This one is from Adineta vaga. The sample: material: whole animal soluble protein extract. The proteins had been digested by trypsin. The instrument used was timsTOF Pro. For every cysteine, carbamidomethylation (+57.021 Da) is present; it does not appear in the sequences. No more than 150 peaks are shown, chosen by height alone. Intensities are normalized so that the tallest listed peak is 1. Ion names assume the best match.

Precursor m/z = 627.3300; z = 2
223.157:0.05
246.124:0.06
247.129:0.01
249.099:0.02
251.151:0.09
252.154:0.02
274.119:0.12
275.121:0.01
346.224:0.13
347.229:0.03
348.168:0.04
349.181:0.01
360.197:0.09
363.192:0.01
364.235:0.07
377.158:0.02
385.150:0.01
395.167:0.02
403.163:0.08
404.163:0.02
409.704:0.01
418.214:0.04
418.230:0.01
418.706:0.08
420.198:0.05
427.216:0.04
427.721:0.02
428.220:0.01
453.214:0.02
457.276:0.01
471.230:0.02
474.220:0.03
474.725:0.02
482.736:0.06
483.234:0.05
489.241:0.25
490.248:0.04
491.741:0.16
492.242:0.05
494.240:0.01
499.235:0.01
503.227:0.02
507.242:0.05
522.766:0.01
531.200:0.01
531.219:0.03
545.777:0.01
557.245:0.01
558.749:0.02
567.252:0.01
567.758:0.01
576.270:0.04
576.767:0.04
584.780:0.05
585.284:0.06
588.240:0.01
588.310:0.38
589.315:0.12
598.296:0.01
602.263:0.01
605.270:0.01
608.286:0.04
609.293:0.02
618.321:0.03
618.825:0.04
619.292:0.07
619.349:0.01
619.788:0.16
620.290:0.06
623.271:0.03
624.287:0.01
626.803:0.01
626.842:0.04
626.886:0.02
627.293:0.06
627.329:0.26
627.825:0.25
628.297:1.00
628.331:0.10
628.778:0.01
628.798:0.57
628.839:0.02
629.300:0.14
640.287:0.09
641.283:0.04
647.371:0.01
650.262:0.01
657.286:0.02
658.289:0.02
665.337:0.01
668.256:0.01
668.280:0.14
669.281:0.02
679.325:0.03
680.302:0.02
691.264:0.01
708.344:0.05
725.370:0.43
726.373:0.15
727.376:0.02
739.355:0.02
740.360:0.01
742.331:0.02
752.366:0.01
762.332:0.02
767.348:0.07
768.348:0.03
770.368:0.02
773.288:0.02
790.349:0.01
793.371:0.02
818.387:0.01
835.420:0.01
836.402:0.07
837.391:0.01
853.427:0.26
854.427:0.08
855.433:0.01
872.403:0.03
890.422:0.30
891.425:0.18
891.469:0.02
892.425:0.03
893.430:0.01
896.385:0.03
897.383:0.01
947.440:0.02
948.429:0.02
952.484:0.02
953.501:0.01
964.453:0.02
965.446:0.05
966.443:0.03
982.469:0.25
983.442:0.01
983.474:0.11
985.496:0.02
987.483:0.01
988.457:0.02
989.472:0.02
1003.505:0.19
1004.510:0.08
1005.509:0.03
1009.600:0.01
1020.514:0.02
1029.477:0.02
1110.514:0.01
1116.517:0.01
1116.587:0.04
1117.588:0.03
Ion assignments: y(3) (363.192) | y(5) (507.242) | y(6) (608.286) | y(7) (679.325) | y(8) (793.371) | y(9) (890.422) | y(10) (1003.505) | y(11) (1116.587) | b(2) (251.151) | b(3) (364.235) | b(9) (891.469) | b(10) (1020.514) | y(9)-H2O (872.403) | y(10)-H2O (985.496) | b(3)-H2O (346.224) | a(2) (223.157) | parent-H2O^2 (618.321) | parent^2 (627.329) | b(2) iso1 (252.154) | b(3)-H2O iso1 (347.229) | y(6) iso1 (609.293) | parent-H2O^2 iso1 (618.825) | parent^2 iso1 (627.825) | parent^2 iso2 (628.331) | y(9) iso1 (891.425) | y(9) iso2 (892.425) | y(9) iso3 (893.430) | y(10) iso1 (1004.510) | y(10) iso2 (1005.509) | y(11) iso1 (1117.588)
Likeliest peptide: HLIPNATSGESK - 0.99
PTMs: none
Mass error: +3.4 ppm
Matched intensity: 24%
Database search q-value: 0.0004
Residues whose order the peaks leave open: S8-G9, S11-K12
Likely co-fragmented peptide: SWEQHVEGQR [z=2] - b(2) (274.119) | y(3) (360.197) | b(3) (403.163) | y(4) (489.241) | b(4) (531.219) | y(5) (588.310) | b(5) (668.280) | y(6) (725.370) | b(6) (767.348) | y(7) (853.427) | b(7) (896.385) | y(8) (982.469)